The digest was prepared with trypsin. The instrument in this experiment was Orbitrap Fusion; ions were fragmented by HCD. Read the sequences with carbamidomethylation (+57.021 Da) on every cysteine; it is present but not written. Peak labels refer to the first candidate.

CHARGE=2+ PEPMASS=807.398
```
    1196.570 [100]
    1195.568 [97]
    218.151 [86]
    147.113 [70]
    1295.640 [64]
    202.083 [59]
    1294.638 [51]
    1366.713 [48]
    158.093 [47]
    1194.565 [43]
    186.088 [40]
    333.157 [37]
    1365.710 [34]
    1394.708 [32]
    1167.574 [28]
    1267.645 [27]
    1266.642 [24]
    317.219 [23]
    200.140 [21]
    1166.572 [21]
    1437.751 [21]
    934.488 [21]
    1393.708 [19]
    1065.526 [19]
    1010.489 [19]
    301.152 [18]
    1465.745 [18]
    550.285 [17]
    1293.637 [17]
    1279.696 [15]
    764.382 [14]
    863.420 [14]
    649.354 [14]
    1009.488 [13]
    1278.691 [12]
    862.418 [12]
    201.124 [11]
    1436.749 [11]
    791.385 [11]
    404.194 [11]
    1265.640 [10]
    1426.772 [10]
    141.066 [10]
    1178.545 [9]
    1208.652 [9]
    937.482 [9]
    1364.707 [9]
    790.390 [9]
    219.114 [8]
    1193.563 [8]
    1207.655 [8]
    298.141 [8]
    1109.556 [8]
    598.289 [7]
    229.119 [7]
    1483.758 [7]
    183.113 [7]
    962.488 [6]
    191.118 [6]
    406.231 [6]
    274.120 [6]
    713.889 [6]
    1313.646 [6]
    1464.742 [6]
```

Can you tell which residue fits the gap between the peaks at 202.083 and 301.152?
The peaks are 99.069 apart, matching valine (V) with residue mass 99.068.

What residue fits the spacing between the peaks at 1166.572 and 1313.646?
Difference 147.074, in line with phenylalanine (F) (residue mass 147.068).

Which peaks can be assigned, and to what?
- y1, 147.113
- y13-H2O, 1295.640
- b2, 202.083
- y14-H2O, 1394.708
- y12 iso1, 1167.574
- y12, 1166.572
- y10, 934.488
- y11, 1065.526
- b3, 301.152
- y6, 550.285
- y8, 764.382
- y7, 649.354
- y4, 406.231
- y13, 1313.646

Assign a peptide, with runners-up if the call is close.
#1 SNVFTMGIDVGSTASK: fairly high, 95%

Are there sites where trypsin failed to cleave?
No site was missed.